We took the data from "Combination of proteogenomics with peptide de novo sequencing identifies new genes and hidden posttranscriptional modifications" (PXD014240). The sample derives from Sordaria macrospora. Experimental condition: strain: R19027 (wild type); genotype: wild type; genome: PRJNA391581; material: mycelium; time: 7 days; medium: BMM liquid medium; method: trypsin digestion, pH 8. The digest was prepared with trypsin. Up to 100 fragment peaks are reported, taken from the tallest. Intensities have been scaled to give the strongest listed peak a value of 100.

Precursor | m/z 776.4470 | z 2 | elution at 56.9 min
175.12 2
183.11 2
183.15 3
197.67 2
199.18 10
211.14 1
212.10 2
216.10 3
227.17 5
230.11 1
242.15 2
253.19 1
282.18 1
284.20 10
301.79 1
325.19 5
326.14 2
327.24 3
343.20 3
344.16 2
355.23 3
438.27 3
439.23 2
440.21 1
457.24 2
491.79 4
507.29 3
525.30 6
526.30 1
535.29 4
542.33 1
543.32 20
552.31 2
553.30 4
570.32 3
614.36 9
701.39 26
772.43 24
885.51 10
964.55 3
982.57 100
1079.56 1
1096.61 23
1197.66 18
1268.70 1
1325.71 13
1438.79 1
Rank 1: ILGATNPLASAPGTIR
Posterior probability: 0.99
Also possible: n/a
Chemical formula: C68H118N20O21; Error: +0.9 ppm; Matched intensity: 92%; Cleavages seen: 12 of 15; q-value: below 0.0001; From protein: Nucleoside diphosphate kinase (SMACR_04392, A0A8S8ZKY4); Residues: 216-231; Species: Sordaria macrospora
Peak assignments: y1 +R 175.12 | y5 543.32 | y6 +A 614.36 | y7 +S 701.39 | y8 +A 772.43 | y9 +L 885.51 | y10 +P 982.57 | y10++ 491.79 | y11 +N 1096.61 | y12 +T 1197.66 | y13 +A 1268.70 | y14 +G 1325.71 | y15 +L 1438.79 | b2 +IL 227.17 | b3 +G 284.20 | b4 +A 355.23 | b6 +TN 570.32 | y5-NH3 526.30 | y10-H2O 964.55 | b5-H2O 438.27 | b6-H2O 552.31 | b6-NH3 553.30 | a2 199.18 | a4 327.24 | a6 542.33 | internal PL-CO 183.15 | internal PL 211.14 | internal NP 212.10 | internal TN 216.10 | internal GAT 230.11 | internal LGA 242.15 | internal PLA 282.18 | internal NPL 325.19 | internal LGAT 343.20 | internal GATN 344.16